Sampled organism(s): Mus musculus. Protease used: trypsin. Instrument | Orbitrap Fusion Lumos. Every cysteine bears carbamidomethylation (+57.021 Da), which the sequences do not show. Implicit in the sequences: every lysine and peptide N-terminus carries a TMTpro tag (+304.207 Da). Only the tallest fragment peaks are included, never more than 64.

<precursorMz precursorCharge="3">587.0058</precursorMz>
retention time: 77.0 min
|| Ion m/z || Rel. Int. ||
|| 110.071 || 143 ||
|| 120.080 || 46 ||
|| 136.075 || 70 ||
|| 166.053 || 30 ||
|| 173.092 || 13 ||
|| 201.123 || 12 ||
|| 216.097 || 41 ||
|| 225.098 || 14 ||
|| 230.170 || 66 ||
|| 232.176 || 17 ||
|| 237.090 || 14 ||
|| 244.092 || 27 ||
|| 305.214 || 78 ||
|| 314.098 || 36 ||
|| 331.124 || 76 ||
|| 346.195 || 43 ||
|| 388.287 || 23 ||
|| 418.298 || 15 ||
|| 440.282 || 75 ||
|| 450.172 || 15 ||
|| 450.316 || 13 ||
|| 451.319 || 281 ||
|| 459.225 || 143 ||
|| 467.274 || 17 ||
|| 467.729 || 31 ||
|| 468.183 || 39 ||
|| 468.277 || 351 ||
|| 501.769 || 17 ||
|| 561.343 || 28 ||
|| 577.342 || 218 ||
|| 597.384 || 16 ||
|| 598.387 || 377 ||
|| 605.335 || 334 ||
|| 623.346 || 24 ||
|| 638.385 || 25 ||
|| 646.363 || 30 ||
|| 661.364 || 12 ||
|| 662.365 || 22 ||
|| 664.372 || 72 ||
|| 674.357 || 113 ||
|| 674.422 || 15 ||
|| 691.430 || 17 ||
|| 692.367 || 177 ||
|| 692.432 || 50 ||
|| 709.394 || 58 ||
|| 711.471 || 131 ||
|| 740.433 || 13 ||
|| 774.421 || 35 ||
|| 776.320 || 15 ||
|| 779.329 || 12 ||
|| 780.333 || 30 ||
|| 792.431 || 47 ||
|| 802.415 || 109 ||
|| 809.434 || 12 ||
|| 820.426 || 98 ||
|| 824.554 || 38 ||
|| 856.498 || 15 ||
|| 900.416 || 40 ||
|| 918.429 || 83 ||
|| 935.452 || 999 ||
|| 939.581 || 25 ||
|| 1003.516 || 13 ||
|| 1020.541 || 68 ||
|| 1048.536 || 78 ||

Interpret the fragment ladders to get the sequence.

Precursor m/z = 587.0058, charge = 3+, neutral mass = 1757.996 Da.

y-ion ladder, read starting at the C-terminus, from H2O plus a proton (19.018):
y1 451.319: +432.301 = K(+304.21)
y2 598.387: +147.068 = F
y3 711.471: +113.084 = L/I
y4 824.554: +113.083 = L/I
y5 939.581: +115.027 = D
The last y ion falls 819.42 short of MH+, which corresponds to a gap that this step does not resolve

b series, N-terminal residue first, counted from a proton (1.007):
b1 468.277: +467.270 = Y with the terminal +304.21
b2 605.335: +137.058 = H
b3 692.367: +87.032 = S
b4 820.426: +128.059 = Q
b5 935.452: +115.026 = D
b6 1048.536: +113.084 = L/I
MH+ minus water minus the last b ion: 692.46 = a gap that this step does not resolve

The matched peptide reads YHSQDLLFK and has a calculated mass of 1757.996 Da. The steps do not tell L from I, so the letters chosen there are not shown by the ladders.

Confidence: near certain, 99%
Peak assignments: 110.071 immonium H, 120.080 immonium F, 136.075 immonium Y, 216.097 internal-SQ, 225.098 internal-HS, 244.092 internal-QD, 305.214 tag ion, 331.124 internal-SQD, 440.282 a1, 451.319 y1, 459.225 b5-H2O²⁺, 468.183 internal-HSQD, 468.277 b1, 577.342 a2, 598.387 y2, 605.335 b2, 646.363 y8²⁺, 664.372 a3, 674.357 b3-H2O, 692.367 b3, 711.471 y3, 792.431 a4, 802.415 b4-H2O, 820.426 b4, 824.554 y4, 918.429 b5-NH3, 935.452 b5, 939.581 y5, 1020.541 a6, 1048.536 b6